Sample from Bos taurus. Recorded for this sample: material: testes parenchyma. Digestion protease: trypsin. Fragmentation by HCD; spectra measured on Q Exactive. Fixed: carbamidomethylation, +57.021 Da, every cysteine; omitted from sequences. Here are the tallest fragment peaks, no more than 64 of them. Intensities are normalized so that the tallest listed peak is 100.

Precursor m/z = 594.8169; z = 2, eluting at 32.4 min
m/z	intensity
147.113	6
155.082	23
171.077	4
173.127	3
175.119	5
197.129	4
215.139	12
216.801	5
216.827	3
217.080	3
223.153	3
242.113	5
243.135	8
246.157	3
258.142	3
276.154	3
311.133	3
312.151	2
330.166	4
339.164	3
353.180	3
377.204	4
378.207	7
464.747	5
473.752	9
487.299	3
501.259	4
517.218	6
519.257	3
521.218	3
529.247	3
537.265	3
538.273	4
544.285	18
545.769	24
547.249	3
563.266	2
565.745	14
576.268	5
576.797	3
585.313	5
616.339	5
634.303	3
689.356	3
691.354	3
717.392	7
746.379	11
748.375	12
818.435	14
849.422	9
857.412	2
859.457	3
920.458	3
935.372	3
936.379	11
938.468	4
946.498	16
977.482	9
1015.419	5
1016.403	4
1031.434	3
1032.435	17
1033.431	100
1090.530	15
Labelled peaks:
y(1) 175.119
a(2) 215.139
b(2) 243.135
y(2) 246.157
b(3)-H2O 353.180
y(8)-H2O^2 464.747
y(8)^2 473.752
y(4) 487.299
y(5) 616.339
y(6) 717.392
y(7) 818.435
y(8) 946.498
Peptide call: ELQTTEQLAR (confidence 0.99)
Theoretical neutral mass: 1187.6146 Da; Error: +3.9 ppm; Explained intensity: 18%; Cleavages seen: 7 of 9; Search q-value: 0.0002; From protein: E3 ubiquitin-protein ligase RNF213 (LOC509283, A0A3Q1LV49); Position in protein: 309-318; Taxon: Bos taurus; Neutral mass: 1187.619 Da